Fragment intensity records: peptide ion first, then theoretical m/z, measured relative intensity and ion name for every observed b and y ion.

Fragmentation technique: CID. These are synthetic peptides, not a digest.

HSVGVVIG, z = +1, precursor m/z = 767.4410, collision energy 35
225.098	2	b2+
288.192	2	y3+
324.167	5	b3+
381.188	3	b4+
480.257	37	b5+
543.350	9	y6+
579.325	69	b6+
630.382	2	y7+
692.409	100	b7+

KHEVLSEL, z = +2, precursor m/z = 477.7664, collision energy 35
261.145	4	y2+
347.698	4	b6++
348.177	17	y3+
395.204	9	b3+
412.219	100	b7++
413.719	17	y7++
461.261	30	y4+
494.272	13	b4+
560.329	4	y5+
607.356	17	b5+
694.388	9	b6+
823.431	17	b7+

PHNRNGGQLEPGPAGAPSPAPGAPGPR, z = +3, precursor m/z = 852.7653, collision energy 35
326.182	1	y7++
410.227	2	y9++
426.246	3	y4+
487.749	3	b9++
502.270	5	y11++
537.788	1	y12++
552.271	9	b10++
600.797	2	b11++
629.308	5	b12++
650.344	5	y15++
651.357	11	y7+
678.855	1	y16++
713.353	13	b14++
727.381	78	y17++
733.349	1	b7+
741.863	9	b15++
777.382	100	b16++
791.902	3	y18++
819.447	10	y9+
825.908	3	b17++
861.407	2	b8+
869.424	6	b18++
906.479	2	y10+
953.469	8	b20++
974.492	5	b9+
1003.532	67	y11+
1066.025	5	b23++
1074.569	3	y12+
1103.534	44	b10+
1104.567	27	y24++
1131.591	8	y13+
1161.589	6	y25++
1257.608	3	b12+
1299.680	2	y15+
1453.755	6	y17+
1553.757	3	b16+

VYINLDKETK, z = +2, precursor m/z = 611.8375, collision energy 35
248.160	34	y2+
263.139	41	b2+
376.223	7	b3+
377.203	9	y3+
424.230	7	y7++
480.772	100	y8++
488.261	3	b8++
490.266	10	b4+
505.298	49	y4+
538.785	1	b9++
562.303	75	y9++
603.350	34	b5+
620.325	22	y5+
718.377	25	b6+
733.409	27	y6+
846.472	6	b7+
847.452	90	y7+
960.536	95	y8+
975.515	74	b8+
1076.562	16	b9+
1123.599	4	y9+

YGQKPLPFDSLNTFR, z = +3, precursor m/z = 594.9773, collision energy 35
175.119	1	y1+
221.092	4	b2+
322.187	9	y2+
325.685	2	y5++
344.195	2	b6++
349.151	7	b3+
369.201	5	y6++
392.721	28	b7++
423.235	16	y3+
426.714	6	y7++
466.255	21	b8++
477.246	6	b4+
537.278	100	y4+
548.775	31	y9++
567.285	20	b10++
574.298	4	b5+
623.827	24	b11++
650.362	24	y5+
653.843	4	y11++
680.848	7	b12++
687.382	48	b6+
717.891	9	y12++
731.372	10	b13++
737.394	31	y6+
781.920	15	y13++
784.435	1	b7+
804.906	2	b14++
810.431	14	y14++
852.421	35	y7+
931.504	10	b8+
999.489	7	y8+
1046.531	7	b9+
1096.542	2	y9+
1133.563	4	b10+

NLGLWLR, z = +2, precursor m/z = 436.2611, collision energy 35
175.119	2	y1+
228.134	30	b2+
285.156	9	b3+
288.203	3	y2+
379.240	5	y6++
398.240	16	b4+
474.282	27	y3+
584.319	2	b5+
587.366	7	y4+
644.388	100	y5+
697.403	1	b6+

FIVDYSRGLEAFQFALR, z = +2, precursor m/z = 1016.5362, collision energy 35
506.309	2	y4+
634.367	2	y5+
654.365	1	y11++
697.881	2	y12++
779.412	100	y13++
781.436	5	y6+
836.926	5	y14++
852.473	23	y7+
881.452	8	b7+
886.460	2	y15++
938.473	1	b8+
943.002	1	y16++
981.515	7	y8+
1051.557	3	b9+
1094.599	3	y9+
1151.621	24	y10+
1180.600	17	b10+
1251.637	5	b11+
1398.705	5	b12+
1526.764	4	b13+
1673.832	2	b14+
1744.869	2	b15+
1857.953	4	b16+

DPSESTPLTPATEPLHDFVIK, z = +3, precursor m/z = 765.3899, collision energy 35
300.119	3	b3+
429.162	9	b4+
484.782	3	y8++
506.334	2	y4+
516.194	6	b5+
599.827	5	y10++
617.241	12	b6+
683.872	19	y12++
734.396	8	y13++
790.938	2	y14++
827.378	2	b8+
839.464	100	y15++
889.988	32	y16++
928.426	5	b9+
933.504	77	y17++
968.556	8	y8+
998.025	20	y18++
1017.986	3	b19++
1025.479	1	b10+
1041.541	18	y19++
1074.528	3	b20++
1090.068	1	y20++
1097.599	1	y9+
1198.647	2	y10+
1366.737	5	y12+

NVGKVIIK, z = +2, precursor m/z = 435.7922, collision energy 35
147.113	6	y1+
214.119	15	b2+
260.197	4	y2+
271.140	11	b3+
300.726	11	y5++
329.237	3	y6++
373.281	4	y3+
378.771	18	y7++
399.235	2	b4+
472.349	10	y4+
498.303	2	b5+
600.444	4	y5+
611.388	5	b6+
657.466	100	y6+
724.472	11	b7+
756.534	2	y7+

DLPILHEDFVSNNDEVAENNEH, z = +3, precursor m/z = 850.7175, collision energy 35
399.162	4	y3+
513.205	21	y4+
540.772	2	b9++
585.737	2	y10++
590.306	8	b10++
633.822	6	b11++
642.248	37	y5+
686.274	17	y12++
689.398	1	b6+
690.843	2	b12++
713.285	100	y6+
735.808	8	y13++
747.865	14	b13++
805.378	17	b14++
809.342	4	y14++
812.353	34	y7+
818.441	2	b7+
869.900	22	b15++
919.434	67	b16++
933.468	6	b8+
941.396	16	y8+
954.952	33	b17++
999.907	2	y17++
1019.474	28	b18++
1056.423	14	y9+
1076.495	9	b19++
1080.536	13	b9+
1133.517	3	b20++
1161.517	15	y20++
1170.466	5	y10+
1179.604	44	b10+
1198.038	4	b21++
1266.636	6	b11+
1284.509	2	y11+
1371.541	6	y12+
1380.679	2	b12+

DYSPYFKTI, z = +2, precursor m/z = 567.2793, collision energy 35
233.150	11	y2+
279.098	38	b2+
361.245	13	y3+
366.130	48	b3+
384.718	17	y6++
428.234	34	y7++
501.732	10	b8++
508.313	11	y4+
509.766	4	y8++
626.246	5	b5+
671.376	4	y5+
768.429	100	y6+
773.314	14	b6+
855.461	60	y7+
901.409	9	b7+
1002.457	17	b8+

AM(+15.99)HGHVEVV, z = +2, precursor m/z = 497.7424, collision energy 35
217.155	4	y2+
219.080	1	b2+
346.197	2	y3+
388.706	2	y7++
389.669	17	b7++
439.203	100	b8++
445.266	1	y4+
550.219	3	b5+
639.346	1	y6+
649.287	5	b6+
776.405	3	y7+
778.330	11	b7+
877.398	3	b8+

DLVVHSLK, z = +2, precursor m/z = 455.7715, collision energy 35
147.113	12	y1+
229.118	55	b2+
242.648	5	y4++
260.197	10	y2+
282.661	5	b5++
292.182	2	y5++
326.177	5	b6++
328.187	24	b3+
341.716	48	y6++
347.229	17	y3+
382.719	10	b7++
398.258	100	y7++
427.255	40	b4+
484.288	38	y4+
564.314	12	b5+
583.356	98	y5+
651.346	7	b6+
682.425	93	y6+
764.430	17	b7+

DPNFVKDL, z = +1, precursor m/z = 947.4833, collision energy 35
375.224	3	y3+
474.292	8	y4+
573.267	17	b5+
621.361	4	y5+
701.362	9	b6+
735.404	6	y6+
816.389	13	b7+
832.456	100	y7+